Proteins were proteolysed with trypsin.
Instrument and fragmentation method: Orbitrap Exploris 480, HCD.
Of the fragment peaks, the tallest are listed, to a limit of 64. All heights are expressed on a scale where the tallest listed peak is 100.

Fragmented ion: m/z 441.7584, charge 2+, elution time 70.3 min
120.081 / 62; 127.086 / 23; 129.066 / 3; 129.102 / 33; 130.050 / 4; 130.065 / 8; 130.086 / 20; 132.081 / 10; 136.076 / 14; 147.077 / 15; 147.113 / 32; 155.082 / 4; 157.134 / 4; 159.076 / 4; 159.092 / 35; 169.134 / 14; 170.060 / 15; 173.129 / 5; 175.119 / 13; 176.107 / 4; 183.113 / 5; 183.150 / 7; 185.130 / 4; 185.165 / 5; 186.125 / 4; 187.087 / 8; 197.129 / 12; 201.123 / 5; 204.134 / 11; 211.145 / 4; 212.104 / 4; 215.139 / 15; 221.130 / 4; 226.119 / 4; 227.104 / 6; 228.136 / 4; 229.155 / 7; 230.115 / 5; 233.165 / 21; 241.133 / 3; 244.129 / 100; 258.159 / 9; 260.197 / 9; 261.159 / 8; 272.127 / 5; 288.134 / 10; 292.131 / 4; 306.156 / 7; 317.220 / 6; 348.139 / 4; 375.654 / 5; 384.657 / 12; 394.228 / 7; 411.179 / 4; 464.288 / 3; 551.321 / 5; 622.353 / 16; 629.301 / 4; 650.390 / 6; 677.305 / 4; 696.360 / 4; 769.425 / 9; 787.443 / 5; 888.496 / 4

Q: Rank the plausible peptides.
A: IFASFLGK
Reliability: confident

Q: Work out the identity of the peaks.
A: y1 147.11, y2 204.13, y3 317.22, y4 464.29, y5 551.32, y6 622.35, y7 769.43, b2 261.16, y1-H2O 129.10, y1-NH3 130.09, y2-H2O 186.13, a2 233.17, Imm-F 120.08

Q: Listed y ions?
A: y1, y2, y3, y4, y5, y6 and y7.

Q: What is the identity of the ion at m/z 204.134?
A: m/z 204.134 represents y2, namely the last 2 residues (GK), charge 1+.